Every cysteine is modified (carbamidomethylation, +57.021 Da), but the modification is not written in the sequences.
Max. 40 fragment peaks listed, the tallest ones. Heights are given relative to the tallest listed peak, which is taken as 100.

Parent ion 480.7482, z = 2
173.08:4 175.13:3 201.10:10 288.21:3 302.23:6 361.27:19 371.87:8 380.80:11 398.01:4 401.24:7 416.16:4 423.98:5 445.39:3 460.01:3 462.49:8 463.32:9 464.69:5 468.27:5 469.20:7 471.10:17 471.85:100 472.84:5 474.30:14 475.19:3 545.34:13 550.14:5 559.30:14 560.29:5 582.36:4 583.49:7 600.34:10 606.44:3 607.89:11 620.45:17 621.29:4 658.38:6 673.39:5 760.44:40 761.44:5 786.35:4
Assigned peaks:
y1 175.13
y2 361.27
y3 474.30
y4 545.34
y5 673.39
y6 760.44
y6(2+) 380.80
y7(2+) 445.39
b2 201.10
b3 288.21
b4 416.16
b6 600.34
b7 786.35
b5-H2O 469.20
b6-H2O 582.36
a2 173.08
precursor-H2O(2+) 471.85
y3 iso1 475.19
y6 iso1 761.44
Suggested sequence: AESQAIWR
Certainty: very high
Modified residues: none
Molecular formula: C42H65N13O13
Precursor mass error: -0.7 ppm
Explained intensity: 63%
Bonds covered: 7 of 7
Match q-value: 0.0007
Protein match: 3-oxoacyl-[acyl-carrier-protein] synthase (CGI_10028247, K1PR08)
Precursor neutral mass: 959.482 Da
Order not shown by the fragments: none

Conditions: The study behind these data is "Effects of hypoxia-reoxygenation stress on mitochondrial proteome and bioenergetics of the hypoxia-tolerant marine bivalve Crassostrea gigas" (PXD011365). The sample was sourced from Magallana gigas. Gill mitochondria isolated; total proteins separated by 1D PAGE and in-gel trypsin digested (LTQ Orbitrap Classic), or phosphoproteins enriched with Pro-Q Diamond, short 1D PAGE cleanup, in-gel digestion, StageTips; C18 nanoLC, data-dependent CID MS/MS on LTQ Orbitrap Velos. Sample conditions: material: gill mitochondria; extract: phosphoprotein-enriched mitochondrial proteins. Proteins were proteolysed with trypsin. Low-resolution MS/MS; allow 0.5 m/z on fragment masses.